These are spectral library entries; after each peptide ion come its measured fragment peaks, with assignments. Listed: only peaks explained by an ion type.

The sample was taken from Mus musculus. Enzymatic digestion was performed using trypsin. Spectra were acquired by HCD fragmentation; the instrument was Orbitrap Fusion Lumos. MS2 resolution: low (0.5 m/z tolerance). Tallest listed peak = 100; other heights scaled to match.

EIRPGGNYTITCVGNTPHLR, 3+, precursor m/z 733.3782
<peaks>
136.1:30 [imm Y]
175.1:21 [y1]
215.1:16 [a2]
397.8:13 [y7(2+)]
399.2:17 [b3]
444.3:23 [b8(2+)]
447.3:29 [y8(2+)]
522.3:52 [y4]
523.4:20 [y4+i]
542.5:22 [b10-18(2+)]
549.4:17 [y10(2+) or y15(3+)]
551.5:18 [b10(2+)]
602.2:23 [b11(2+)]
623.3:18 [y5]
644.3:17 [b12-18(2+)]
706.5:13 [b7-18]
724.5:30 [b7]
727.7:20 [precursor-18(3+)]
737.4:29 [y6]
794.5:100 [y7]
795.4:45 [y7+i]
887.5:49 [b8 or b17(2+)]
893.5:34 [y8]
894.5:14 [y8+i]
970.5:26 [b9-18]
971.6:16 [b9-18+i]
988.5:51 [b9]
989.5:31 [b9+i]
996.6:45 [y9]
997.6:31 [y9+i]
1097.6:86 [y10]
1098.6:60 [y10+i]
1101.6:36 [b10]
</peaks>
Confidence in the match: confident

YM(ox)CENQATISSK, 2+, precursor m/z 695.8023
<peaks>
129.2:11 [y1-18]
147.1:16 [y1]
234.1:22 [y2]
311.1:43 [b2]
321.1:58 [y3]
414.2:10 [b3]
434.2:23 [y4]
515.3:8 [a4]
535.3:24 [y5]
536.3:9 [y5+i]
543.2:7 [b4]
605.3:6 [y11-18(2+)]
606.4:25 [y6]
607.3:7 [y6+i]
614.3:10 [y11(2+)]
629.3:7 [a5]
717.5:5 [y7-17]
734.4:17 [y7]
735.5:5 [y7+i]
848.5:29 [y8]
849.4:10 [y8+i]
939.4:6 [b8-18]
977.6:20 [y9]
1062.5:7 [y10-18]
1063.6:11 [y10-17]
1080.5:100 [y10]
1081.5:38 [y10+i]
1227.6:14 [y11]
</peaks>
Confidence in the match: confident

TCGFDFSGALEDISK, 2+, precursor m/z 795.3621
<peaks>
120.3:20 [imm F]
129.2:22 [y1-18]
147.1:21 [y1]
177.1:84 [a2]
205.1:62 [b2]
234.2:46 [y2]
244.2:31 [b3-18]
262.0:46 [b3]
347.2:23 [y3]
381.2:39 [a4]
462.2:40 [y4]
506.2:20 [b5-18]
524.2:23 [b5]
573.3:24 [y5-18]
591.4:38 [y5]
704.4:28 [y6]
775.4:26 [y7]
786.6:16 [precursor-18(2+)]
832.4:60 [y8]
833.4:24 [y8+i]
919.5:100 [y9]
920.5:68 [y9+i]
1049.6:46 [y10-17]
1050.6:29 [y10-17+i]
1066.6:64 [y10]
1067.6:45 [y10+i]
1181.6:64 [y11]
1385.7:19 [y13]
1386.7:18 [y13+i]
</peaks>
Confidence in the match: confident

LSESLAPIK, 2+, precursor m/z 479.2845
<peaks>
129.2:50 [y1-18]
147.1:75 [y1]
173.1:56 [a2]
183.1:19 [b2-18]
201.1:47 [b2]
339.3:13 [y3-18]
357.3:100 [y3]
358.3:13 [y3+i]
428.3:35 [y4]
429.1:12 [y4+i]
541.5:14 [y5]
628.5:45 [y6]
757.5:71 [y7]
758.6:18 [y7+i]
844.5:93 [y8]
845.5:41 [y8+i]
</peaks>
Confidence in the match: confident

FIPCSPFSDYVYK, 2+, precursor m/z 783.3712
<peaks>
129.1:25 [y1-18]
136.1:29 [imm Y]
147.1:22 [y1]
233.2:100 [a2]
261.2:20 [b2]
310.2:25 [y2]
409.3:12 [y3]
509.9:32 [y8(2+)]
553.4:31 [y9(2+)]
572.4:18 [y4]
653.5:86 [y11(2+)]
921.5:16 [y7]
1018.6:84 [y8]
1019.5:27 [y8+i]
1105.6:55 [y9]
1106.7:24 [y9+i]
1208.6:42 [y10]
1209.6:26 [y10+i]
1305.6:81 [y11]
1306.6:31 [y11+i]
</peaks>
Confidence in the match: confident